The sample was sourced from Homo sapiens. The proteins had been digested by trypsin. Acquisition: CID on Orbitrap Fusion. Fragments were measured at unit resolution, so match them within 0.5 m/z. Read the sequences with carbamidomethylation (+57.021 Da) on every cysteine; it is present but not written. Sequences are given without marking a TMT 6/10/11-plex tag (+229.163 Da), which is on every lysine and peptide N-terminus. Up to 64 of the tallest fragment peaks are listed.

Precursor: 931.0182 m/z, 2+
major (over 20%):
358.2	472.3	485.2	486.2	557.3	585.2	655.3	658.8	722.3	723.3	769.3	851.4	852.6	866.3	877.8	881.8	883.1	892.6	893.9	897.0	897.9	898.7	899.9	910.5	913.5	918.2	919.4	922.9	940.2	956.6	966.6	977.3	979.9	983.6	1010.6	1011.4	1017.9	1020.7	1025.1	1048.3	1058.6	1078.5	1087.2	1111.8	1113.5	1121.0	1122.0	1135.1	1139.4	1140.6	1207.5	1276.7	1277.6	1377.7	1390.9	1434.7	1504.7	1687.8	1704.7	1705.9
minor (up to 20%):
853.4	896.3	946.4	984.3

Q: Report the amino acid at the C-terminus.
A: Arginine, written R.

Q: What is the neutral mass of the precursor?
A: Mass (neutral) 1860.022 Da, computed as (m/z − 1.00728) × 2.

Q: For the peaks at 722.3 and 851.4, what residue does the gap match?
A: Delta = 129.1; match: glutamate (E) (residue mass 129.0).

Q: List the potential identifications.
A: QNLHENLQGLGPGVR
Estimated confidence: 0.99

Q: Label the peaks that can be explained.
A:
  358.2 b1
  472.3 b2
  485.2 y5
  557.3 a3
  585.2 b3
  655.3 y7
  722.3 b4
  851.4 b5
  1010.6 y10
  1011.4 y10 13C
  1078.5 b7
  1276.7 y12

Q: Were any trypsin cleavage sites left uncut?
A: None.

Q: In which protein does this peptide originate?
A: Paladin (PALD1, Q9ULE6), residues 186 to 200.

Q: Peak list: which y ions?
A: y5, y7, y10 and y12.

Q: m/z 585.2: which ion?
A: m/z 585.2 is assigned as b3, that is, the first 3 residues (QNL), charge 1+.